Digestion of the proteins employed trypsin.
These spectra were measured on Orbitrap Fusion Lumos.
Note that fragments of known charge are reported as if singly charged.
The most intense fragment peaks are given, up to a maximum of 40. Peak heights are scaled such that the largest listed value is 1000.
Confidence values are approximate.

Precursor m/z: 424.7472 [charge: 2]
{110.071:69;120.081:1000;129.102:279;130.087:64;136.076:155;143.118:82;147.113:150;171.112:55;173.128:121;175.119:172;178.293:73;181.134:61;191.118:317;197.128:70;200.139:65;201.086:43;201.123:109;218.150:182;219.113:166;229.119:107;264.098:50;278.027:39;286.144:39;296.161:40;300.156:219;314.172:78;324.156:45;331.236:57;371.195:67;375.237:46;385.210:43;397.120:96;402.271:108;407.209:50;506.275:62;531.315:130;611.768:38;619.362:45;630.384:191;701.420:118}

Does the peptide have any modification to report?
No modification to report.

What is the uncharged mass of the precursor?
847.480 Da, the result of (m/z minus 1.00728) times 2.

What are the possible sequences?
1. FAVEALAK, near certain, 99%

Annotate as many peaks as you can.
ion	m/z
imm(F)	120.081
y1-H2O	129.102
y1-NH3	130.087
internal-AV-CO	143.118
y1	147.113
internal-AV	171.112
a2	191.118
y2-H2O	200.139
internal-EA	201.086
y2-NH3	201.123
y2	218.150
b2	219.113
internal-VE	229.119
internal-EAL-H2O	296.161
internal-AVE	300.156
internal-EAL	314.172
y3	331.236
internal-AVEA	371.195
internal-EALA	385.210
y4	402.271
y5	531.315
y6	630.384
y7	701.420

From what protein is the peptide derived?
Myosin-10 (MYH10, P35580, Homo sapiens), residues 419 to 426; number of other genes with the same peptide: 2.

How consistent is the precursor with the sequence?
The m/z calculates to 424.7475, so the error is -0.6 ppm.

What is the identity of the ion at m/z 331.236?
m/z 331.236 is assigned as y3, that is, the last 3 residues (LAK), charge 1+.